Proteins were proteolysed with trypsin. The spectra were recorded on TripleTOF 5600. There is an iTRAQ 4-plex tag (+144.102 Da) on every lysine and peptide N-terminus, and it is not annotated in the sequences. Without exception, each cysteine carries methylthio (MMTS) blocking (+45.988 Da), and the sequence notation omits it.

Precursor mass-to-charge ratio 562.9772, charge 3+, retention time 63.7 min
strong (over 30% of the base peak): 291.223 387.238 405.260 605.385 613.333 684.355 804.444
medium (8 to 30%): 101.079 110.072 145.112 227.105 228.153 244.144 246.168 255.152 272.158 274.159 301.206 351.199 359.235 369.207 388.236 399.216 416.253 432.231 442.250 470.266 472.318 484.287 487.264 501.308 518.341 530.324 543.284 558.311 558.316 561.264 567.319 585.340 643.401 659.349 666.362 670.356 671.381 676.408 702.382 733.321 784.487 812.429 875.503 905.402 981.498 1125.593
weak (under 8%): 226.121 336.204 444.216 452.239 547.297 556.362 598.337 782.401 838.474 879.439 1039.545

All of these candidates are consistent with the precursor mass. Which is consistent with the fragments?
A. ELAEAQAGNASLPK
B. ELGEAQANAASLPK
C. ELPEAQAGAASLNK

C; ELPEAQAGAASLNK. Count of matched b and y ions: 1 for A, 1 for B and 9 for C.

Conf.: high, 99%
Annotated peaks: 613.333 -> b4 | 405.260 -> y2 | 387.238 -> b2 | 605.385 -> y4 | 388.236 -> y2-NH3 | 676.408 -> y5 | 812.429 -> b6 | 518.341 -> y3 | 359.235 -> a2 | 484.287 -> b3 | 666.362 -> b5-H2O | 585.340 -> a4 | 501.308 -> y3-NH3 | 875.503 -> y8